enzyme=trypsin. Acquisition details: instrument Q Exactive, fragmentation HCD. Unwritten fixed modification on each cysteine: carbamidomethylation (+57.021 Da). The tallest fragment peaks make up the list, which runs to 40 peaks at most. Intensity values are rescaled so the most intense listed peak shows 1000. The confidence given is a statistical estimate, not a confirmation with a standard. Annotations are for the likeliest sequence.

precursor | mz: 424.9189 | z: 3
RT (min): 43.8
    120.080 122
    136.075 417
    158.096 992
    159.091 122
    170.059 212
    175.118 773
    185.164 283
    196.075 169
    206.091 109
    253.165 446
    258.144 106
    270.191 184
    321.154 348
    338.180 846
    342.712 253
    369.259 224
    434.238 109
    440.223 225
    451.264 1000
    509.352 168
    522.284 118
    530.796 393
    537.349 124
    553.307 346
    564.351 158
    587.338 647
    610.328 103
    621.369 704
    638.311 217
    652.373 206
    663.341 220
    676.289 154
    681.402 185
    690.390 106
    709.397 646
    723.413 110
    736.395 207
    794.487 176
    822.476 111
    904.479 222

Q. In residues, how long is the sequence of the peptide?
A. It contains 11 residues.

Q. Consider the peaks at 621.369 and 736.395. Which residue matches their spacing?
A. Here the gap is 115.026, a match for asparagine (N) with deamidation with its residue mass of 115.027.

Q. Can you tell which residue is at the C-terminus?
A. Arginine [R].

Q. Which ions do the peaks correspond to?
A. y1 (175.118), y2 (338.180), y3 (451.264), y4 (564.351), y5 (621.369), y6 (736.395), y8 (904.479), y9^2+ (530.796), y10^2+ (587.338), b3 (369.259), b5 (537.349), b6 (652.373), b7 (709.397), b8 (822.476), y2-17 (321.154), y3-17 (434.238), y9-17^2+ (522.284), a2 (185.164), a5 (509.352), a7 (681.402), a8 (794.487), int. LR (270.191), int. RPAN[Deamidated] (440.223), Imm-Y (136.075)

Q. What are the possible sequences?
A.
- VLRPAN[Deamidated]GLIYR, high

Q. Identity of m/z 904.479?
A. m/z 904.479: y8, the last 8 residues (PANGLIYR), charge 1+.

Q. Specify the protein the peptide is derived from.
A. Uncharacterized endoplasmic reticulum membrane protein YJR015W (YJR015W, P47090), residues 339 to 349.

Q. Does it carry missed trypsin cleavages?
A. None present.

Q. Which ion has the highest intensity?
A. m/z 451.264 is identified as y3, representing the last 3 residues (IYR), charge 1+.